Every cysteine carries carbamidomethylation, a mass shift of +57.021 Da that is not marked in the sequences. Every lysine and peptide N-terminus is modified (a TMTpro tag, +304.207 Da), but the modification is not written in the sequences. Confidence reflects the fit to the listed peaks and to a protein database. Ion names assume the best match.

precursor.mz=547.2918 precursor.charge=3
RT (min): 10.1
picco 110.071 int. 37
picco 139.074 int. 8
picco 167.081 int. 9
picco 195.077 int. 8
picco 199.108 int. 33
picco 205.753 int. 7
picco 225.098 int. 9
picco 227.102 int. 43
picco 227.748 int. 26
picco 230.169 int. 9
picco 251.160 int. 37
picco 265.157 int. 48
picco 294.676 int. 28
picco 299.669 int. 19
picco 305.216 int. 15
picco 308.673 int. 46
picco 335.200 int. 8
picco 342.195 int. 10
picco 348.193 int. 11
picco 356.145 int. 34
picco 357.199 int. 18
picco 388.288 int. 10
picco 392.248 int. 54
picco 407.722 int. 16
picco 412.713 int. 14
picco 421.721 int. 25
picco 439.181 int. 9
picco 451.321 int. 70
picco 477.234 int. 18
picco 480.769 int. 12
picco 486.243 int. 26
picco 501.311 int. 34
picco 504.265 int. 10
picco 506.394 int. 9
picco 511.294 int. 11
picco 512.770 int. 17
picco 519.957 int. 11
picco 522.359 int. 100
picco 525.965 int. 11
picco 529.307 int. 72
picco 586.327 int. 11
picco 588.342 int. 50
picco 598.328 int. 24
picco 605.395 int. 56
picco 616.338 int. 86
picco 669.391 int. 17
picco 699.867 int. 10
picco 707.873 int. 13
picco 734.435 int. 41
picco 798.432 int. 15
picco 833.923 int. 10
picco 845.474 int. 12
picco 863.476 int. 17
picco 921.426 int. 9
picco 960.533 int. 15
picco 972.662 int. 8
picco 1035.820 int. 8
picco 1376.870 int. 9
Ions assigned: 451.321 [y1]; 522.359 [y2]; 669.391 [y3]; 335.200 [y3^2]; 798.432 [y4]; 512.770 [y6^2]; 392.248 [b1]; 529.307 [b2]; 265.157 [b2^2]; 616.338 [b3]; 308.673 [b3^2]; 357.199 [b4^2]; 421.721 [b5^2]; 486.243 [b6^2]; 605.395 [y3-64]; 734.435 [y4-64]; 863.476 [y5-64]; 960.533 [y6-64]; 480.769 [y6-64^2]; 511.294 [b2-18]; 598.328 [b3-18]; 299.669 [b3-18^2]; 348.193 [b4-18^2]; 412.713 [b5-18^2]; 477.234 [b6-18^2]; 501.311 [a2]; 588.342 [a3]; 199.108 [int PE-28]; 225.098 [int HS]; 227.102 [int PE]; 356.145 [int PEE]; 110.071 [imm(H)]; 305.216 [tag ion]
Proposed peptide: SHSPEEM(ox)AK
Estimated probability: 99%
PTMs: oxidation on M7 | Chemical formula: C57[13C]14H116N14[15N]4O23S | Precursor mass error: +0.2 ppm | Backbone bonds with an ion: 8 of 8 | Species: Homo sapiens | Precursor neutral mass: 1638.854 Da | Residues the ladder does not order: none

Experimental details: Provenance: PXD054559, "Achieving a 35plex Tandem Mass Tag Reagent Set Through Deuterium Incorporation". The sample derives from Homo sapiens. Sample conditions: material: cells. The enzyme used for digestion was trypsin. Ions fragmented via HCD.